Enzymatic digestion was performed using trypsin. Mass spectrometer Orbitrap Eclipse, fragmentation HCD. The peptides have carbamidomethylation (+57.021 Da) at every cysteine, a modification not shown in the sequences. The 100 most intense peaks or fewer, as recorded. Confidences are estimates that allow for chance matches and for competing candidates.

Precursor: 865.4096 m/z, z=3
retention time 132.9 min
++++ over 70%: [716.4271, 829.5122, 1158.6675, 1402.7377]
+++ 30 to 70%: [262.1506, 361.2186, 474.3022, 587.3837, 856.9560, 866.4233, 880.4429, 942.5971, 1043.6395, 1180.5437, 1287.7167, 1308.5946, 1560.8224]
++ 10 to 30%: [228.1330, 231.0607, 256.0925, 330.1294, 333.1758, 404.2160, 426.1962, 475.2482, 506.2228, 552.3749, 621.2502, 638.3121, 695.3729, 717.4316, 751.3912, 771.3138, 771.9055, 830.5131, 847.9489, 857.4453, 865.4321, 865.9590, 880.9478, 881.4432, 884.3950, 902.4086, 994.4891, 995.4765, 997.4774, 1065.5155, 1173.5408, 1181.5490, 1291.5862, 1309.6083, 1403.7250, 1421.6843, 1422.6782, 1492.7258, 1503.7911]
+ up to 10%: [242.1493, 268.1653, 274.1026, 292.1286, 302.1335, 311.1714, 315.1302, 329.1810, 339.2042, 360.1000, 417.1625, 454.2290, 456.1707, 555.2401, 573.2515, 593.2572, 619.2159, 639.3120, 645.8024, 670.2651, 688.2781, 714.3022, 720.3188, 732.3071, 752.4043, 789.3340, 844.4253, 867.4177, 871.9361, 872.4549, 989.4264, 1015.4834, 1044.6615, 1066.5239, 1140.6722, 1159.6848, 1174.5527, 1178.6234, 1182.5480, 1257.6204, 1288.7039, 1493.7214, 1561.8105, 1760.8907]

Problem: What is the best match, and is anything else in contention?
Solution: DDVSGFVDPGLALQDAQDLYAAGEK (confidence 0.99)

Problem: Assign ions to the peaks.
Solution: 333.18 y3+ | 404.22 y4+ | 475.25 y5+ | 638.31 y6+ | 751.39 y7+ | 994.49 y9+ | 1065.52 y10+ | 1180.54 y11+ | 1308.59 y12+ | 1421.68 y13+ | 1492.73 y14+ | 880.44 y17++ | 231.06 b2+ | 330.13 b3+ | 417.16 b4+ | 621.25 b6+ | 720.32 b7+ | 989.43 b10+ | 1173.54 b12+ | 1291.59 y12-NH3+ | 645.80 y12-H2O++ | 871.94 y17-NH3++ | 456.17 b5-H2O+ | 302.13 a3+ | 593.26 a6+ | 242.15 int(GLA) | 268.17 int(PGL) | 292.13 int(SGF) | 315.13 int(QDA) | 339.20 int(PGLA) | 639.31 y6+ isotope | 880.95 y17++ isotope | 881.44 y17++ 2nd isotope | 1066.52 y10+ isotope | 1174.55 b12+ isotope | 1181.55 y11+ isotope | 1182.55 y11+ 2nd isotope | 1309.61 y12+ isotope | 1422.68 y13+ isotope | 1493.72 y14+ isotope
Looks chimeric with: GLGTDEDTLIEILVSR, 2+, precursor 865.96. Ions: 228.13 b3+ | 262.15 y2+ | 329.18 b4+ | 361.22 y3+ | 474.30 y4+ | 573.25 b6+ | 587.38 y5+ | 688.28 b7+ | 716.43 y6+ | 829.51 y7+ | 902.41 b9+ | 942.60 y8+ | 1043.64 y9+ | 1158.67 y10+ | 1257.62 b12+ | 1287.72 y11+ | 1402.74 y12+ | 1503.79 y13+